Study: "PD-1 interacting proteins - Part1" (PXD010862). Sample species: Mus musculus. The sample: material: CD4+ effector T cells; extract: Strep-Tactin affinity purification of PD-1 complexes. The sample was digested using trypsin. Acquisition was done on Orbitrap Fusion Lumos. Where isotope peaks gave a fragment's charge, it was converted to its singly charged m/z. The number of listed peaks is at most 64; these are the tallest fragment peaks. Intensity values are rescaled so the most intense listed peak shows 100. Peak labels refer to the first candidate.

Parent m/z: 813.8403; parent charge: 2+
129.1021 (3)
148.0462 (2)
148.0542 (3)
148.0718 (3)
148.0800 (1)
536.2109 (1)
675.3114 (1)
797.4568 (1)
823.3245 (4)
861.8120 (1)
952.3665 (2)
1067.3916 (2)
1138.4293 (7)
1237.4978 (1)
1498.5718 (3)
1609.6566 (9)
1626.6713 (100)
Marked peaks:
  129.1021 y1-H2O
  536.2109 y4
  675.3114 b6
  823.3245 y7
  952.3665 y8
  1067.3916 y9
  1138.4293 y10
  1237.4978 y11
  1498.5718 y13
  1626.6713 precursor
Leading candidate: KTC(+57.02)VADESAENC(+57.02)DK (confidence 90%)
Formula: C62H103N19O28S2 | Precursor error: -0.1 ppm | Share of listed intensity explained: 85% | Bond coverage: 7 of 13 | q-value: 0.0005 | Protein: Albumin (ALB, P02768) | Protein's organism: Homo sapiens | Specificity: one end was not made by the enzyme | Order not shown by the fragments: T2-C3, S8-E10, N11-K14